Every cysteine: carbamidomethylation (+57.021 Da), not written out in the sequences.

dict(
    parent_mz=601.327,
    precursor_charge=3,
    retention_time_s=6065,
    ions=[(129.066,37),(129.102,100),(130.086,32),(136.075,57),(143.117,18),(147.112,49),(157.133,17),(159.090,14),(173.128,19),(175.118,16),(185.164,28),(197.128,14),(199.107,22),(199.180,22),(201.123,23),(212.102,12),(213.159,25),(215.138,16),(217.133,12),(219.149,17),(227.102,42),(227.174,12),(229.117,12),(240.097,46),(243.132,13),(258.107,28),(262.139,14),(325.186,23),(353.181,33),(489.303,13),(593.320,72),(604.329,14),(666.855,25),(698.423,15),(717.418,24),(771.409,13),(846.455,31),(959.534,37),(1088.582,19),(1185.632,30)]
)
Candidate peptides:
1. EQIVFPEIEIDKVDK - 0.99
PTMs: none | Measured neutral mass: 1800.959 Da
Peak annotations: y1 = 147.112 | y2 = 262.139 | y4 = 489.303 | y5 = 604.329 | y6 = 717.418 | y7 = 846.455 | y8 = 959.534 | y9 = 1088.582 | y10 = 1185.632 | y10^2+ = 593.320 | y11^2+ = 666.855 | b2 = 258.107 | y1-H2O = 129.102 | y1-NH3 = 130.086 | b2-H2O = 240.097 | b3-H2O = 353.181 | int(IV-CO) = 185.164 | int(PE-CO) = 199.107 | int(ID-CO) = 201.123 | int(IV) = 213.159 | int(EI-CO) = 215.138 | int(PE) = 227.102 | int(ID) = 229.117 | int(EI) = 243.132

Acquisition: Digestion protease: trypsin. The measurements used Q Exactive Plus as the mass spectrometer and HCD for fragmentation.